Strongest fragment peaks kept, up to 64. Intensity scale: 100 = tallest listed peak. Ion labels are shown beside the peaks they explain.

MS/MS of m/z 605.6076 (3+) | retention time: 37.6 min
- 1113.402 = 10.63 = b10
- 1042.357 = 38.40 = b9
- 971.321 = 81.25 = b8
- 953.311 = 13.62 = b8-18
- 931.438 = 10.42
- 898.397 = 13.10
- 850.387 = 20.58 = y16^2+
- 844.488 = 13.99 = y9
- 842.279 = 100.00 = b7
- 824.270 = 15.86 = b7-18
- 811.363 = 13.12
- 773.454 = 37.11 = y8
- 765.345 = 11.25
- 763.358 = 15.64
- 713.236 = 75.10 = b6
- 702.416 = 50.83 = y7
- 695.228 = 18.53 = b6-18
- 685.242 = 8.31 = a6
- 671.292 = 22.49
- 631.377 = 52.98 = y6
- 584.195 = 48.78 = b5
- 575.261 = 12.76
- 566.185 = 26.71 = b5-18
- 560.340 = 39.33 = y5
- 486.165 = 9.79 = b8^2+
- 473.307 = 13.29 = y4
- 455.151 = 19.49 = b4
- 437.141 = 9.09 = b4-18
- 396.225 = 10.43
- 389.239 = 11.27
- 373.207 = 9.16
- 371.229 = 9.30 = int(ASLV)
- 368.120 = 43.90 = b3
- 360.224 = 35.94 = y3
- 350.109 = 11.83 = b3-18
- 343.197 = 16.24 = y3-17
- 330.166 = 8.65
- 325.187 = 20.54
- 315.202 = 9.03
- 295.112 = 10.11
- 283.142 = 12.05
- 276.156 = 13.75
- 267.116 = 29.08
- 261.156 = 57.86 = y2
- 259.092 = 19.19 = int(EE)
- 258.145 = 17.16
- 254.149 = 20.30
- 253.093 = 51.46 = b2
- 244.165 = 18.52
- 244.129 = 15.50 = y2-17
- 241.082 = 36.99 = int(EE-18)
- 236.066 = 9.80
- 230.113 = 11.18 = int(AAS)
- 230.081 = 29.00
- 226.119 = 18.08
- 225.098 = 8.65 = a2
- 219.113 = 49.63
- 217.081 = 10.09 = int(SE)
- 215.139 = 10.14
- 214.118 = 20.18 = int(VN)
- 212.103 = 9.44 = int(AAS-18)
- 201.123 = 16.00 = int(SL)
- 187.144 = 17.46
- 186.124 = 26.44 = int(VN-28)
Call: DHDSEEEEAAAASLVNK (prob. 99%)
Elemental formula: C73H115N21O33
Theoretical neutral mass: 1813.7966 Da
Mass error: +2.4 ppm
Share of listed intensity explained: 72%
Backbone bonds with an ion: 15 of 16
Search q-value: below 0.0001
Species: Leishmania mexicana
Neutral mass: 1813.801 Da
Stretches of unproven order: N16-K17

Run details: Species: Leishmania mexicana MHOM/GT/2001/U1103. Sample conditions: strain: MHOM/GT/2001/U1103 Cas9 T7; material: flagellar skeletons (axonemes) of promastigotes; genotype: parental (Cas9 T7); extract: detergent- and salt-insoluble flagellar skeleton fraction. The proteins had been digested by trypsin. The measurements used Q Exactive as the mass spectrometer and HCD for fragmentation.